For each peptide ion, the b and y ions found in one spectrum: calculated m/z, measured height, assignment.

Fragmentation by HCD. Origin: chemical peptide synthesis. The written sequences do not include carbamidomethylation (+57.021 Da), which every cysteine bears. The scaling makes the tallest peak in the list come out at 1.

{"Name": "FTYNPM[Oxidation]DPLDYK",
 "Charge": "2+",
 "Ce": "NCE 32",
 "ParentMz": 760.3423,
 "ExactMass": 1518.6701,
 "peaks": [[147.113,0.14,"y1"],[249.123,0.39,"b2"],[310.176,0.56,"y2"],[412.187,0.03,"b3"],[425.203,0.16,"y3"],[497.731,0.48,"y8^2+"],[526.230,0.07,"b4"],[538.287,0.02,"y4"],[554.753,0.03,"y9^2+"],[635.340,1.00,"y5"],[750.367,0.16,"y6"],[885.345,0.01,"b7"],[897.402,0.07,"y7"],[994.455,0.76,"y8"],[1108.498,0.12,"y9"],[1271.561,0.07,"y10"]]}

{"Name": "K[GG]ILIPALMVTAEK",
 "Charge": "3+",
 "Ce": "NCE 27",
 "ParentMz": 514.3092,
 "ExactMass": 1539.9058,
 "peaks": [[147.113,0.08,"y1"],[274.158,0.02,"y5^2+"],[276.155,0.04,"y2"],[291.702,0.02,"b4^2+"],[339.678,0.09,"y6^2+"],[340.229,0.15,"b5^2+"],[347.193,0.08,"y3"],[356.229,0.05,"b2"],[375.747,0.05,"b6^2+"],[396.220,0.09,"y7^2+"],[432.289,0.06,"b7^2+"],[448.240,0.42,"y4"],[469.313,0.28,"b3"],[480.265,0.46,"y9^2+"],[497.810,0.02,"b8^2+"],[547.309,0.74,"y5"],[582.397,0.69,"b4"],[678.349,1.00,"y6"],[750.487,0.97,"b6"],[791.433,0.44,"y7"],[862.470,0.16,"y8"],[863.571,0.48,"b7"],[959.523,0.27,"y9"],[994.612,0.07,"b8"]]}

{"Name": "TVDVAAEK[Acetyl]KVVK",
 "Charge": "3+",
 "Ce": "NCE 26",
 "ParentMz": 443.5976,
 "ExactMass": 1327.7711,
 "peaks": [[147.113,0.07,"y1"],[173.128,0.85,"y3^2+"],[201.123,0.17,"b2"],[246.181,0.04,"y2"],[316.150,0.04,"b3"],[322.229,0.02,"y5^2+"],[345.250,0.02,"y3"],[386.750,0.01,"y6^2+"],[422.269,0.09,"y7^2+"],[457.787,0.38,"y8^2+"],[473.345,0.03,"y4"],[507.321,0.14,"y9^2+"],[564.835,1.00,"y10^2+"],[614.369,0.12,"y11^2+"],[643.450,0.07,"y5"],[772.493,0.11,"y6"],[843.530,0.17,"y7"],[914.567,0.22,"y8"]]}

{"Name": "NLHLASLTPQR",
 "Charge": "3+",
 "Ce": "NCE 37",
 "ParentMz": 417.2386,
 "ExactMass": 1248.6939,
 "peaks": [[175.119,0.36,"y1"],[200.619,0.19,"y3^2+"],[303.178,0.20,"y2"],[365.193,0.43,"b3"],[400.230,1.00,"y3"],[478.277,0.15,"b4"],[501.278,0.14,"y4"],[549.314,0.11,"b5"],[614.362,0.02,"y5"],[636.346,0.09,"b6"],[701.394,0.01,"y6"]]}

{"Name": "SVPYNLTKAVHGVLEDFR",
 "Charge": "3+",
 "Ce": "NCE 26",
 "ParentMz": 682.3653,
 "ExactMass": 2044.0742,
 "peaks": [[187.108,0.20,"b2"],[322.187,0.60,"y2"],[486.749,0.12,"y8^2+"],[679.341,0.08,"y5"],[686.373,0.08,"y12^2+"],[742.915,0.04,"y13^2+"],[799.936,0.24,"y14^2+"],[835.431,0.12,"y7"],[862.454,0.16,"b16^2+"],[881.468,0.16,"y15^2+"],[929.994,1.00,"y16^2+"],[972.490,0.04,"y8"]]}

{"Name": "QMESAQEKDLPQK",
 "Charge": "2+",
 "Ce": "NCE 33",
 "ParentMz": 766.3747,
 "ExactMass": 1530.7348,
 "peaks": [[147.113,0.15,"y1"],[260.106,0.18,"b2"],[275.171,0.11,"y2"],[372.224,1.00,"y3"],[389.149,0.11,"b3"],[476.181,0.02,"b4"],[485.308,0.39,"y4"],[493.269,0.02,"y8^2+"],[528.788,0.04,"y9^2+"],[547.218,0.04,"b5"],[572.304,0.11,"y10^2+"],[600.335,0.13,"y5"],[629.293,0.01,"b11^2+"],[636.825,0.07,"y11^2+"],[675.277,0.02,"b6"],[693.322,0.04,"b12^2+"],[702.345,0.08,"y12^2+"],[728.430,0.16,"y6"],[857.473,0.17,"y7"],[985.531,0.13,"y8"],[1047.441,0.08,"b9"],[1056.568,0.13,"y9"],[1160.525,0.11,"b10"],[1272.643,0.22,"y11"],[1385.637,0.01,"b12"],[1403.683,0.03,"y12"]]}

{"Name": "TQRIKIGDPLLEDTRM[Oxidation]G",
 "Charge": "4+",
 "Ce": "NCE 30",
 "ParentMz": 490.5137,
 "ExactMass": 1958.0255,
 "peaks": [[223.075,0.01,"y2"],[230.114,0.02,"b2"],[304.847,0.02,"b8^3+"],[337.198,0.03,"b9^3+"],[379.176,0.04,"y3"],[386.215,0.03,"b3"],[399.253,0.03,"b7^2+"],[419.192,0.04,"y7^2+"],[456.767,0.42,"b8^2+"],[480.223,0.24,"y4"],[499.299,0.06,"b4"],[505.293,0.40,"b9^2+"],[561.835,1.00,"b10^2+"],[595.250,0.34,"y5"],[618.377,0.14,"b11^2+"],[627.394,0.03,"b5"],[682.898,0.02,"b12^2+"],[724.293,0.43,"y6"],[740.478,0.03,"b6"],[837.377,0.15,"y7"],[912.526,0.11,"b8"]]}

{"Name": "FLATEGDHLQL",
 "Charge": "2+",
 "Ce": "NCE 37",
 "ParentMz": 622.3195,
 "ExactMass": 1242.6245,
 "peaks": [[132.102,0.06,"y1"],[260.160,0.05,"y2"],[261.160,1.00,"b2"],[332.197,0.11,"b3"],[373.245,0.02,"y3"],[433.245,0.02,"b4"],[510.303,0.24,"y4"],[682.352,0.23,"y6"],[811.394,0.13,"y7"],[871.394,0.05,"b8"],[912.442,0.28,"y8"],[983.479,0.52,"y9"],[984.479,0.15,"b9"],[1096.563,0.07,"y10"]]}

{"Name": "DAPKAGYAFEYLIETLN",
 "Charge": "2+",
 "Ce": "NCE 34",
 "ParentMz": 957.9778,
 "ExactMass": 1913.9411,
 "peaks": [[133.061,0.97,"y1"],[187.071,0.18,"b2"],[246.145,0.93,"y2"],[284.124,0.05,"b3"],[347.193,0.26,"y3"],[387.693,0.03,"b8^2+"],[412.219,0.06,"b4"],[461.227,0.17,"b9^2+"],[476.235,0.18,"y4"],[483.256,0.18,"b5"],[525.748,0.95,"b10^2+"],[540.278,0.10,"b6"],[589.319,0.22,"y5"],[607.280,0.82,"b11^2+"],[663.822,0.33,"b12^2+"],[702.403,0.03,"y6"],[703.341,0.11,"b7"],[720.364,0.06,"b13^2+"],[774.378,0.23,"b8"],[784.885,0.01,"b14^2+"],[816.419,0.02,"y14^2+"],[921.446,0.17,"b9"],[1050.489,1.00,"b10"],[1141.578,0.25,"y9"],[1212.615,0.01,"y10"],[1213.552,0.48,"b11"],[1326.636,0.18,"b12"]]}

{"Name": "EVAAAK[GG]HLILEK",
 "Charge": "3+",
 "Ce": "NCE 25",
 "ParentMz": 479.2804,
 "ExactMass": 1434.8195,
 "peaks": [[147.113,0.10,"y1"],[229.118,0.09,"b2"],[276.155,0.05,"y2"],[300.155,0.02,"b3"],[376.737,0.04,"y6^2+"],[389.239,0.09,"y3"],[497.806,0.18,"y7^2+"],[502.324,0.08,"y4"],[533.324,0.50,"y8^2+"],[568.843,0.53,"y9^2+"],[604.362,1.00,"y10^2+"],[615.408,0.05,"y5"],[653.896,0.04,"y11^2+"],[752.466,0.06,"y6"]]}